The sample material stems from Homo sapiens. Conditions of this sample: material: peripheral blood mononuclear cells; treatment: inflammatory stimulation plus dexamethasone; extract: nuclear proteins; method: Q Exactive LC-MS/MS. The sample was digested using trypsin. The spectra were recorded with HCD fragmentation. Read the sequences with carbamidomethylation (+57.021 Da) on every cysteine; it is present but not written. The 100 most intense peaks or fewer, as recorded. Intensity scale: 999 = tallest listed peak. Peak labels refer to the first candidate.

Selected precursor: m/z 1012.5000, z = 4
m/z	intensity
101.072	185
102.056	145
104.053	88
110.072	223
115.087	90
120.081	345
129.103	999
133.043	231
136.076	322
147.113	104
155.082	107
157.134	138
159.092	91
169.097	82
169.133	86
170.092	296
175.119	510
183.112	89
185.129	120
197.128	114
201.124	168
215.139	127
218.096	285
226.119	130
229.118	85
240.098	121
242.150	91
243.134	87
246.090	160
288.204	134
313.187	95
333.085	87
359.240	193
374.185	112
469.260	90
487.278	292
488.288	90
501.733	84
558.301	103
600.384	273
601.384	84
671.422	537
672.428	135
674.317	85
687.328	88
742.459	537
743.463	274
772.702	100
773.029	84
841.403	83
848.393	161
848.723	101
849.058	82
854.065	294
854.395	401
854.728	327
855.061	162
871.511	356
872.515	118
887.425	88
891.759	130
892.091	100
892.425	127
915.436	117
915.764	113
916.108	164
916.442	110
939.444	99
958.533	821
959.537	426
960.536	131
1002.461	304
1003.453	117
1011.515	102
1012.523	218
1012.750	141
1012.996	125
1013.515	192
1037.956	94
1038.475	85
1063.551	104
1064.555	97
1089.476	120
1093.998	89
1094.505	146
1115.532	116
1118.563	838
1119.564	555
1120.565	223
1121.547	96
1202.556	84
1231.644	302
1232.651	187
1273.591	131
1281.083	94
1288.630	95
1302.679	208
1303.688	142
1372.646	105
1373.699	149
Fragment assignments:
y1	175.119
y2	288.204
y3	359.240
y5	600.384
y6	671.422
y7	742.459
y8	871.511
y9	958.533
y10	1118.563
y11	1231.644
y12	1302.679
y13	1373.699
b2	246.090
b3	374.185
b4	487.278
b5	558.301
b8	887.425
b9	1002.461
b9^2	501.733
b10	1115.532
b12	1372.646
b24^3	854.065
b25^3	891.759
b26^3	915.436
b4-H2O	469.260
a2	218.096
LA-CO internal	157.134
LA internal	185.129
DL-CO internal	201.124
LE-CO internal	215.139
DL internal	229.118
LQ internal	242.150
LE internal	243.134
ALQ internal	313.187
imm Q	101.072
imm E	102.056
imm M	104.053
imm H	110.072
imm C(cam)	133.043
y5 M+1	601.384
y6 M+1	672.428
y7 M+1	743.463
b24^3 M+1	854.395
b24^3 M+2	854.728
b24^3 M+3	855.061
y8 M+1	872.515
b25^3 M+1	892.091
b25^3 M+2	892.425
b26^3 M+1	915.764
y9 M+1	959.537
y9 M+2	960.536
y10 M+1	1119.564
y10 M+2	1120.565
y11 M+1	1232.651
y12 M+1	1303.688
Likeliest peptide: NMKLADDVDLEQVANETHGHVGADLAALCSEAALQAIR as its M+1 isotope
Assignment confidence: 0.90
Modified residues: only the fixed ones
Bond coverage: 21 of 37
Source protein: Transitional endoplasmic reticulum ATPase (VCP, P55072)
Position in protein: 387-424
Protein's organism: Homo sapiens
Neutral mass: 4045.971 Da (M+1 peak)